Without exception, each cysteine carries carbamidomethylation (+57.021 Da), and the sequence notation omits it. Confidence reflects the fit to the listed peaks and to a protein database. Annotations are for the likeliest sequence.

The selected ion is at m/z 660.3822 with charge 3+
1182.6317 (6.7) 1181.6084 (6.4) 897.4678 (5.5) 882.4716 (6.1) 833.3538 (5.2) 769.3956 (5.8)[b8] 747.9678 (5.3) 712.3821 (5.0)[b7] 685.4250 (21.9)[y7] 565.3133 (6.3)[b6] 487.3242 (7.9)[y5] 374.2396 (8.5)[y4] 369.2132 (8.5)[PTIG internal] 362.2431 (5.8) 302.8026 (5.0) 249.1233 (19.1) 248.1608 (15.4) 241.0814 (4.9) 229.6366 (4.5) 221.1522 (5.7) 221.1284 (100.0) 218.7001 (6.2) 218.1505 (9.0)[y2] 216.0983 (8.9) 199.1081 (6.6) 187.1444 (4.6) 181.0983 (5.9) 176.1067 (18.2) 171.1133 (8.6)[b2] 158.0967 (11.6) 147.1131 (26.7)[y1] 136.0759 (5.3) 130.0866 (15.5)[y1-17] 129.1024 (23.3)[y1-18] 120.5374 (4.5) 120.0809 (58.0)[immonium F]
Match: LGVASHFGLLADIPTIGVAK 99%
PTMs: none
Molecular formula: C92H151N23O25
Precursor mass error: -0.2 ppm
Intensity explained: 43%
Bond coverage: 9 of 19
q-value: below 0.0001
Source protein: Endonuclease V (nfi, B4EYT7)
Protein positions: 112-131
Taxon: Proteus mirabilis

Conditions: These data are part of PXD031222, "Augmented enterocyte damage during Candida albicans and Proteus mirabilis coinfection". Species listed for the study: Candida albicans and Proteus mirabilis HI4320. Sample details: strain: HI4320; medium: KBM cell culture medium; treatment: none (unconditioned medium); time: 5 h. Protease: trypsin. The instrument in this experiment was Q Exactive HF.